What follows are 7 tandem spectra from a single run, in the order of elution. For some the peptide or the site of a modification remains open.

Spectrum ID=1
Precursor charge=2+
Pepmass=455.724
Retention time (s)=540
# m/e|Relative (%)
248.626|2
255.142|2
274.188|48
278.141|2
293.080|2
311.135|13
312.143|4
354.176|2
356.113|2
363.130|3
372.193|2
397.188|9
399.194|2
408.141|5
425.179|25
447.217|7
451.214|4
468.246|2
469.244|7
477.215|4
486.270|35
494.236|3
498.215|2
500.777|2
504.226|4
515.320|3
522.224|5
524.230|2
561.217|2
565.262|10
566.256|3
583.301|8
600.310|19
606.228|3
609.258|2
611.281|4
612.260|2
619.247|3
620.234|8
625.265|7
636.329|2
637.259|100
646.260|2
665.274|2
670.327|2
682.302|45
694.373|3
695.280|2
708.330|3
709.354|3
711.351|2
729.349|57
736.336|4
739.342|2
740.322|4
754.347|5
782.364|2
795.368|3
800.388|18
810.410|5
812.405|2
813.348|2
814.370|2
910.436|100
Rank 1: none found

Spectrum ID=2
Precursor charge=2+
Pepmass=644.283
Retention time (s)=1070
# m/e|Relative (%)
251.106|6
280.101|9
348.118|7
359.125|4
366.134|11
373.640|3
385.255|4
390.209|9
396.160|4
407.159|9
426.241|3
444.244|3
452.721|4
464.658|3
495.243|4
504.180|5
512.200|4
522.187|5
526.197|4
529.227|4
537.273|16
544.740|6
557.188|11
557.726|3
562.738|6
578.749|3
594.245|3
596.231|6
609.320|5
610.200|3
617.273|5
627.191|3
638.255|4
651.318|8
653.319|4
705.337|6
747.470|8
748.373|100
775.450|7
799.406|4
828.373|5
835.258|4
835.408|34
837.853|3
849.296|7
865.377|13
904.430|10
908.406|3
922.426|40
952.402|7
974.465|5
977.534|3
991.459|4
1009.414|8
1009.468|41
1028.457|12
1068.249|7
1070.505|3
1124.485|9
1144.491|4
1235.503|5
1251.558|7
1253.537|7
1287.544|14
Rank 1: YDSSSPNFTNR
Confidence: 99%
Next best: nothing close
Bonds covered: 8 of 10
From protein: Vitellogenin II (SAMN05444388_102518, A0A1M5JG88)
Taxon: Flavobacterium johnsoniae
Annotation:
748.373 → y6
1009.468 → y9
922.426 → y8
835.408 → y7
537.273 → y4
366.134 → b3
904.430 → y8-H2O
390.209 → y3
1124.485 → y10
651.318 → y5
348.118 → b3-H2O
251.106 → a2
522.187 → b5-H2O
452.721 → y8-H2O^2+
991.459 → y9-H2O

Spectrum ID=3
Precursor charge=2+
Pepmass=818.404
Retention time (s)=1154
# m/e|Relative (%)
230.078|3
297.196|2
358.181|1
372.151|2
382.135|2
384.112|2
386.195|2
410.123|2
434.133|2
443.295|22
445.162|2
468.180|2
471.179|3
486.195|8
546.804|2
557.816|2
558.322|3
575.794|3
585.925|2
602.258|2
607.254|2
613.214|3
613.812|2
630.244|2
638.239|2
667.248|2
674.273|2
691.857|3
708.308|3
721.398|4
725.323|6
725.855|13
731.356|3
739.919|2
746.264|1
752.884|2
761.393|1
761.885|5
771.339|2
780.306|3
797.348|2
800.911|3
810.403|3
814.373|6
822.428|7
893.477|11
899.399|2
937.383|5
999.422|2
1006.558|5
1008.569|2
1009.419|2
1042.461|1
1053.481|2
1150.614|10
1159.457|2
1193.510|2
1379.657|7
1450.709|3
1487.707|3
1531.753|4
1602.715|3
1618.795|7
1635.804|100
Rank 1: NAANN(deam)GSIATYDPAKK
Confidence: 55%
Next best: NAAN(deam)NGSIATYDPAKK [40%]
The fragments leave the site open.
Annotation, assuming the first:
1635.804 → parent
443.295 → y4
725.855 → y14^2+
893.477 → y8
1150.614 → y11
486.195 → b5
1379.657 → y13
822.428 → y7
814.373 → b9
725.323 → b8-H2O
1006.558 → y9
721.398 → y6
613.214 → b7-NH3
558.322 → y5
1450.709 → y14
630.244 → b7
1193.510 → b12
602.258 → a7
372.151 → int. AANN(deam)
797.348 → b9-NH3
468.180 → b5-H2O
761.393 → y15^2+

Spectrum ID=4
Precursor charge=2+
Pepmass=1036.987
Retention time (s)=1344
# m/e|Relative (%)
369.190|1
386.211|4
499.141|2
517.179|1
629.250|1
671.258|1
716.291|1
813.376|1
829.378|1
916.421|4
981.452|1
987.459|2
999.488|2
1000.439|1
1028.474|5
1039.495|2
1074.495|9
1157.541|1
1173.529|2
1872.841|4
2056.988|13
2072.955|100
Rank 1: SIN(deam)GNNDLAVSASNNNTPNR
Confidence: 65%
Next best: SINGN(deam)NDLAVSASNNNTPNR [10%]; SINGNN(deam)DLAVSASNNNTPNR [10%]
The fragments leave the site open.
From protein: TonB-dependent transporter Oar-like beta-barrel domain-containing protein (Fjoh_3841, A5FD66)
Taxon: Flavobacterium johnsoniae
Annotation, assuming the first:
2072.955 → parent
1074.495 → y10
1028.474 → parent-NH3^2+
386.211 → y3
916.421 → y8
1872.841 → y18
999.488 → b10
987.459 → y9
1157.541 → b12
716.291 → b7
981.452 → b10-H2O
369.190 → y3-NH3
829.378 → b8

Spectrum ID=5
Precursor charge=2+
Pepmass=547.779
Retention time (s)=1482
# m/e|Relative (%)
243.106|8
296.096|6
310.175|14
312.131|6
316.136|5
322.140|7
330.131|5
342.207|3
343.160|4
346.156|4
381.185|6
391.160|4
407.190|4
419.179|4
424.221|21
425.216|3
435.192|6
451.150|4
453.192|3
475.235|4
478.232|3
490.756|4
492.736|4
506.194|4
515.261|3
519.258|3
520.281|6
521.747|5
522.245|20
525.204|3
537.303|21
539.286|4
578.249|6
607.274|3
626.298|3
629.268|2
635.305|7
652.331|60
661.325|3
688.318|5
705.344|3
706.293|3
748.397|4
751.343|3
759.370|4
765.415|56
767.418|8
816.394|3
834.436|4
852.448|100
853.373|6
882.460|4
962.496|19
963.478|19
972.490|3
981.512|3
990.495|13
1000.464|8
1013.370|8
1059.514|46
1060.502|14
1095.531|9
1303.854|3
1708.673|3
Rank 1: NQSLDLNYK
Confidence: 99%
Next best: nothing close
Bonds covered: 7 of 8
Annotation:
852.448 → y7
652.331 → y5
765.415 → y6
537.303 → y4
424.221 → y3
962.496 → y8-H2O
963.478 → y8-NH3
310.175 → y2
243.106 → b2
635.305 → y5-NH3
520.281 → y4-NH3
312.131 → b3-H2O
834.436 → y7-H2O
490.756 → y8^2+
343.160 → int. DLN
407.190 → y3-NH3
425.216 → b4-H2O

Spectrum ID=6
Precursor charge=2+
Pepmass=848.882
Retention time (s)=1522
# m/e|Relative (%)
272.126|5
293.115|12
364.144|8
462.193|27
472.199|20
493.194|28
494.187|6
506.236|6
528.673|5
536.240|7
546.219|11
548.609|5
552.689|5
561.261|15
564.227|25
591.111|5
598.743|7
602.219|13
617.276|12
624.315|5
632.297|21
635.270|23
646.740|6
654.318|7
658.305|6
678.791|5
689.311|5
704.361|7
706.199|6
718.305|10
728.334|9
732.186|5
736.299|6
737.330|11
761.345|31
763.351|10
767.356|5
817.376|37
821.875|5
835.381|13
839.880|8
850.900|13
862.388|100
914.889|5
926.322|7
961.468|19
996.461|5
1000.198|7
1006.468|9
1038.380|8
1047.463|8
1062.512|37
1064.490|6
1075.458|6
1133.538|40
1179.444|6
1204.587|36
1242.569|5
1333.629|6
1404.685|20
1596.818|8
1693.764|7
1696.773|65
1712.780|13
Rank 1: YEAEAATVTEAVN(deam)GDR
Confidence: 95%
Next best: nothing close
Bonds covered: 12 of 15
Annotation:
862.388 → y8
1696.773 → parent
1133.538 → y11
817.376 → b8-H2O
1062.512 → y10
1204.587 → y12
761.345 → y7
493.194 → b4
462.193 → y4
564.227 → b5
635.270 → b6
632.297 → y6
1404.685 → y14
961.468 → y9
561.261 → y5
835.381 → b8
293.115 → b2
546.219 → b5-H2O
718.305 → b7-H2O
839.880 → parent-H2O^2+
1047.463 → b10-H2O
364.144 → b3
536.240 → a5
658.305 → y13-H2O^2+
1333.629 → y13
272.126 → int. AEA
767.356 → y15^2+

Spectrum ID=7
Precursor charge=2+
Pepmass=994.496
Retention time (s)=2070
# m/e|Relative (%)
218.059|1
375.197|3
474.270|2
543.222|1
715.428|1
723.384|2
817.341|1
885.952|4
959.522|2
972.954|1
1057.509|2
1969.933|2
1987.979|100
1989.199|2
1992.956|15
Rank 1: GC(cam)PEVSSQALEDLKVQ(deam)AR
Confidence: 85%
Next best: nothing close
Bonds covered: 5 of 17
From protein: Thrombospondin type 3 repeat-containing protein (SAMN05444388_109118, A0A1M5S404)
Taxon: Flavobacterium johnsoniae
Annotation:
1987.979 → parent
885.952 → y16^2+
375.197 → y3
474.270 → y4
959.522 → y8
723.384 → y13^2+
218.059 → b2
543.222 → b5

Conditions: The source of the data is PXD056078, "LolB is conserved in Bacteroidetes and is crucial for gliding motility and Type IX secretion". Taxonomy: Flavobacterium johnsoniae. Peptides were produced with trypsin as the protease. The peptides were measured on timsTOF Pro.